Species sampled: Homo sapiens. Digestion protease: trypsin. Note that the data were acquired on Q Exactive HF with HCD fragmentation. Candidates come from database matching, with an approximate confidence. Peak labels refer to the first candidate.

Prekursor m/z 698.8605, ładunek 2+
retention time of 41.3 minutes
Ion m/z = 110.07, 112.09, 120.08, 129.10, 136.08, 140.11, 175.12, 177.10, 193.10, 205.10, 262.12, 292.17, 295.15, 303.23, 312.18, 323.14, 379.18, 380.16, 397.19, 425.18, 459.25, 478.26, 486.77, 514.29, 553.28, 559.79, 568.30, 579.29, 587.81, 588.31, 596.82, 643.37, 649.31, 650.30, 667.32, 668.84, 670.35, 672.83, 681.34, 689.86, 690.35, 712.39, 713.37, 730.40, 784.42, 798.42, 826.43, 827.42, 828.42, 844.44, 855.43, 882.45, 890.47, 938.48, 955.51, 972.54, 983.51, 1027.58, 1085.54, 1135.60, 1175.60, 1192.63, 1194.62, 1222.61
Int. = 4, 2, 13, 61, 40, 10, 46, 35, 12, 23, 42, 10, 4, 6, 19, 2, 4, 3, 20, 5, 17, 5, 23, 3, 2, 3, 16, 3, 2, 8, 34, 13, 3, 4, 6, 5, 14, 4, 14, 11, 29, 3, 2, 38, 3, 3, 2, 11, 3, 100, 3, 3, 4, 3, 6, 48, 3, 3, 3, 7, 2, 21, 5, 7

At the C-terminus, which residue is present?
Arginine, symbol R.

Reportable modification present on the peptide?
Yes. Modification(s): propionylation on K8.

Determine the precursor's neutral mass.
Computed: 1395.706 Da. Method: (m/z − 1.00728) × 2.

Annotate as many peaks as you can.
{"y(1)+ +R": 175.12, "y(2)+ +H": 312.18, "y(3)+ +F": 459.25, "y(4)+ +K(prop)": 643.37, "y(5)+ +S": 730.40, "y(6)+ +N": 844.44, "y(7)+ +K": 972.54, "y(7)++": 486.77, "y(8)+ +Y": 1135.60, "y(8)++": 568.30, "y(9)+ +G": 1192.63, "y(9)++": 596.82, "y(10)++ +F": 670.35, "b(2)+ +GF": 205.10, "b(3)+ +G": 262.12, "b(4)+ +Y": 425.18, "b(5)+ +K": 553.28, "b(6)+ +N": 667.32, "b(8)+ +SK(prop)": 938.48, "b(9)+ +F": 1085.54, "b(10)+ +H": 1222.61, "y(2)-NH3+": 295.15, "y(5)-H2O+": 712.39, "y(5)-NH3+": 713.37, "y(6)-H2O+": 826.43, "y(6)-NH3+": 827.42, "y(7)-NH3+": 955.51, "y(7)-NH3++": 478.26, "y(8)-NH3++": 559.79, "y(9)-NH3+": 1175.60, "y(9)-H2O++": 587.81, "y(9)-NH3++": 588.31, "b(6)-H2O+": 649.31, "a(2)+": 177.10, "a(4)+": 397.19, "a(10)+": 1194.62, "parent-H2O++": 689.86, "parent-NH3++": 690.35, "int(YK)": 292.17, "imm. H": 110.07, "imm. R-NH3": 112.09, "imm. F": 120.08, "imm. Y": 136.08}

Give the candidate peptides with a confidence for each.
{"GFGYKNSK(prop)FHR": "very likely"}

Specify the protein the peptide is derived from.
Peptidyl-prolyl cis-trans isomerase B (PPIB, P23284), residues 85 to 95.

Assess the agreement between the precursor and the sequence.
We calculate m/z 698.8597, so the error is +1.2 ppm.

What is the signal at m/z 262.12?
The signal at m/z 262.12 corresponds to b(3)+, namely the first 3 residues (GFG), charge 1+.

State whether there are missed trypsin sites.
1 in total, after K5.